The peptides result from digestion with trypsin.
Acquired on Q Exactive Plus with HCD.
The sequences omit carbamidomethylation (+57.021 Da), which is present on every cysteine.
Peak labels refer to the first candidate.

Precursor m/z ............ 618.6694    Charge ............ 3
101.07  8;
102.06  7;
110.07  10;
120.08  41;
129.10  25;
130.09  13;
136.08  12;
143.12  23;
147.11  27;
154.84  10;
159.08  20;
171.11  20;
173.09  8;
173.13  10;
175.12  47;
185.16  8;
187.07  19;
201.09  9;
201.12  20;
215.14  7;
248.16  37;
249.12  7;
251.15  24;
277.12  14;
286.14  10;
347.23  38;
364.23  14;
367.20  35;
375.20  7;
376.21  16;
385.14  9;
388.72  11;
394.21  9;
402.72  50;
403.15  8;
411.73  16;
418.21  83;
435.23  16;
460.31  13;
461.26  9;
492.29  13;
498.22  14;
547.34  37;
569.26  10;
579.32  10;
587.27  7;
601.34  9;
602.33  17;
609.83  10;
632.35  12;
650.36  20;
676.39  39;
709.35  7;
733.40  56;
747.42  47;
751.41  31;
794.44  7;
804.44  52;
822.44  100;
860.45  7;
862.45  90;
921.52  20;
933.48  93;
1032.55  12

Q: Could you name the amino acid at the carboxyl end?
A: Lysine, symbol K.

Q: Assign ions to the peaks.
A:
ion	m/z
y1 +K	147.11
y2 +T	248.16
y3 +V	347.23
y4 +I	460.31
y5 +S	547.34
y6 +E	676.39
y7 +A	747.42
y8 +D	862.45
y9 +A	933.48
y10 +V	1032.55
b2 +LH	251.15
b3 +L	364.23
b4 +Q	492.29
b5 +S	579.32
b6 +A	650.36
b7 +T	751.41
b7++	376.21
b8 +A	822.44
b8++	411.73
b9 +V	921.52
b9++	461.26
y1-H2O	129.10
y1-NH3	130.09
b6-H2O	632.35
b7-H2O	733.40
b7-H2O++	367.20
b8-H2O	804.44
b8-H2O++	402.72
internal-AV-CO	143.12
internal-SA	159.08
internal-AV	171.11
internal-AT	173.09
internal-SI-CO	173.13
internal-AD	187.07
internal-AE	201.09
internal-SI	201.12
internal-VAD	286.14
internal-DAES	403.15
Imm-Q	101.07
Imm-E	102.06
Imm-H	110.07

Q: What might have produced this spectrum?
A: LHLQSATAVADAESIVTK (confidence 99%)

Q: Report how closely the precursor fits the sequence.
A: Expected m/z 618.6704; deviation -1.7 ppm.

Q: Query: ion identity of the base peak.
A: m/z 822.44 corresponds to b8, i.e. the first 8 residues (LHLQSATA), charge 1+.